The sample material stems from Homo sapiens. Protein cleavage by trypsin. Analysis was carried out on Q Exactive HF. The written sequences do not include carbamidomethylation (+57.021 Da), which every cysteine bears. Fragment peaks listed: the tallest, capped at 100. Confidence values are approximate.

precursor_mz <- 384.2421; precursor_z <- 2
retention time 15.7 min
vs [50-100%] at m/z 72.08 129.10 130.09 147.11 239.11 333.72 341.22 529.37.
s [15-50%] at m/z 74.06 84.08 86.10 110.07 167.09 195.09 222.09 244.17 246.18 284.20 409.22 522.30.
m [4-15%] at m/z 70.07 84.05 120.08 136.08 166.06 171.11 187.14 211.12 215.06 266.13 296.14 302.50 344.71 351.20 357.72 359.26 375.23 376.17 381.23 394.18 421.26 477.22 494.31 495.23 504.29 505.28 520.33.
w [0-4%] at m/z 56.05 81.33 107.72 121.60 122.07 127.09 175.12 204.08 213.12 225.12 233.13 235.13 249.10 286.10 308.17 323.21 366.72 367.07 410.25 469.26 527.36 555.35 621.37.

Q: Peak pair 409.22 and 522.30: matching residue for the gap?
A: The step is 113.08; leucine or isoleucine (L/I) has residue mass 113.08 and matches it.

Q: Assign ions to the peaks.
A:
147.11	y1
246.18	y2
359.26	y3
529.37	y5
333.72	y6++
239.11	b2
296.14	b3
409.22	b4
522.30	b5
621.37	b6
129.10	y1-H2O
130.09	y1-NH3
504.29	b5-H2O
74.06	a1
211.12	a2
381.23	a4
494.31	a5
375.23	prec-H2O++
167.09	internal-HG-CO
171.11	internal-GL
195.09	internal-HG
284.20	internal-GLL
308.17	internal-HGL
421.26	internal-HGLL
72.08	Imm-V
84.08	Imm-K-NH3
86.10	Imm-L/I
110.07	Imm-H

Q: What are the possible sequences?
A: THGLLVK, 0.99

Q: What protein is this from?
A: Alpha-2-macroglobulin (A2M, P01023), residues 510 to 516.

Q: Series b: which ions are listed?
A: b2, b3, b4, b5 and b6.

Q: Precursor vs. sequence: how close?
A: From the calculated m/z, 384.2423, an error of -0.6 ppm follows.

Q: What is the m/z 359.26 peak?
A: m/z 359.26 is labelled y3, which refers to the last 3 residues (LVK), charge 1+.